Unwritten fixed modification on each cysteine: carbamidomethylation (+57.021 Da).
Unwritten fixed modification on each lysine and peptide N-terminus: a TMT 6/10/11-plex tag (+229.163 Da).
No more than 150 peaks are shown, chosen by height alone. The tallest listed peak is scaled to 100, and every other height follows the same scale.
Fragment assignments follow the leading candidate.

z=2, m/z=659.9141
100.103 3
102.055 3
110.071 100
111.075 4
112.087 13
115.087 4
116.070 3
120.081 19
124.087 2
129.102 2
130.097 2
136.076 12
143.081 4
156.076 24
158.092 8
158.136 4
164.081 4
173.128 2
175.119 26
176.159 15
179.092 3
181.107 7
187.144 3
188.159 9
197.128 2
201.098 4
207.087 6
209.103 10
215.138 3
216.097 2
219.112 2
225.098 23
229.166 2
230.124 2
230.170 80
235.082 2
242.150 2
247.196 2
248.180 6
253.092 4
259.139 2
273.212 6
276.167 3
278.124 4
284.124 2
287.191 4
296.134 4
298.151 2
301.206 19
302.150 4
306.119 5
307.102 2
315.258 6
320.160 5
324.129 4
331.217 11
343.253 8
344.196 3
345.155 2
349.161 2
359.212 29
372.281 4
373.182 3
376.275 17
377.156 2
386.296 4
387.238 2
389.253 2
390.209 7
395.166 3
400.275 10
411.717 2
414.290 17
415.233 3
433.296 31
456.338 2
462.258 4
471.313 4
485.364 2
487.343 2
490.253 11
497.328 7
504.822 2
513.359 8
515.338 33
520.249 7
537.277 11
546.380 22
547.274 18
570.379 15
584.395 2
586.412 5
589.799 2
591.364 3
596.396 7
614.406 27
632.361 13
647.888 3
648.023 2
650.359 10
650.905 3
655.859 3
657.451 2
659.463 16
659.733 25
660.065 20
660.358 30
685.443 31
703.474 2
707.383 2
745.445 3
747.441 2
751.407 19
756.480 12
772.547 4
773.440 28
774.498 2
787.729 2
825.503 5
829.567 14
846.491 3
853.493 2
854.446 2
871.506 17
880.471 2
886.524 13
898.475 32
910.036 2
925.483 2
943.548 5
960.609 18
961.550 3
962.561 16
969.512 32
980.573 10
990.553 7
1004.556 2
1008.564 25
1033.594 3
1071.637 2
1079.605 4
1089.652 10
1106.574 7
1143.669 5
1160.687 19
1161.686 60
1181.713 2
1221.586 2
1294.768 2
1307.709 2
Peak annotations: imm(E) = 102.055; intact tag = 230.170; a1 = 331.217; b1 = 359.212; y1 = 376.275; y2 = 433.296; a2 = 462.258; b2 = 490.253; y3 = 546.380; b3 = 547.274; parent-H2O++ = 650.905; a5 = 745.445; y5 = 772.547; b5 = 773.440; y6 = 829.567; b6 = 886.524; b7 = 943.548; y7 = 960.609
Ranking:
* EMGLLLGK (98%)
Mods: only the fixed ones
Theoretical neutral mass: 1317.8096 Da
Explained intensity: 22%
Bonds covered: 6 of 7
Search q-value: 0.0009
From protein: Alanine--glyoxylate aminotransferase 2, mitochondrial (NEMVEDRAFT_v1g214753, A7SMZ4)
Precursor neutral mass: 1317.814 Da
Order taken from the database: none

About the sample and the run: Sample source (organism): Nematostella vectensis. The proteins were cleaved with trypsin. Instrument for these spectra: Q Exactive.